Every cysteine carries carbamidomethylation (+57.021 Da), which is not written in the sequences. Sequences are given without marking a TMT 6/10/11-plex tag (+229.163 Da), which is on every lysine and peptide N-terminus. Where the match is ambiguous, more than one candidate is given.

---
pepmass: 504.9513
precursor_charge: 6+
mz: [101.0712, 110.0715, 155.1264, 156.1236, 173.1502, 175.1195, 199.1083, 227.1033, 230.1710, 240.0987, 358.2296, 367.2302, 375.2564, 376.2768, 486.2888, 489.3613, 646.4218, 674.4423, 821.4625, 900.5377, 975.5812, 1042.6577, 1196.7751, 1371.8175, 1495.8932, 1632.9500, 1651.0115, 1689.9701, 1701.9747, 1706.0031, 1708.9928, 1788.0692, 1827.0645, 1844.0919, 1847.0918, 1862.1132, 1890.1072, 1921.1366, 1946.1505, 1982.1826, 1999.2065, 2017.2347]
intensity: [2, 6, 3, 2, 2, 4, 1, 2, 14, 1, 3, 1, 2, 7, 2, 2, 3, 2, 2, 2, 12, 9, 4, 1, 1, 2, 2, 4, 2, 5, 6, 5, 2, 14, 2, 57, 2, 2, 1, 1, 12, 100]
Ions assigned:
376.28 → y1+ +K
489.36 → y2+ +L
674.44 → y4+ +GQ
900.54 → y6+ +PE
358.23 → b1+ +Q
486.29 → b2+ +Q
101.07 → Q immonium
110.07 → H immonium
230.17 → whole tag
Interpretation: QQQQQQQGHKAPAAHPEGQLK 0.90
Modified residues: only the fixed ones; Formula: C122[13C]12H217N38[15N]3O38; Calculated mass: 3023.6622 Da; Matched intensity: 13%; Protein: Nucleobindin-1 (NUCB1, Q02818); Precursor neutral mass: 3023.664 Da

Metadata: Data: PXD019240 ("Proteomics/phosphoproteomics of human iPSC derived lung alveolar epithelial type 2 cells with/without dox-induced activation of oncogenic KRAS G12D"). Sample from Homo sapiens. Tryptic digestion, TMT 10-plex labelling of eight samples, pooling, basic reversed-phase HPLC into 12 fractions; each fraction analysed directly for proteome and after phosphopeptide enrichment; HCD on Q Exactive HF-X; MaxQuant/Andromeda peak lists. Conditions of this sample: strain: iPSC line with NKX2-1 GFP and SFTPC tdTomato reporters; material: iPSC-derived alveolar epithelial type 2 cells; genotype: doxycycline-inducible KRAS G12D in AAVS1; extract: whole proteome; tmt mix: doxycycline vs vehicle. Digestion of the proteins employed trypsin. Instrument used: Q Exactive HF-X. The software merged each recognised isotope cluster into one peak at charge 1.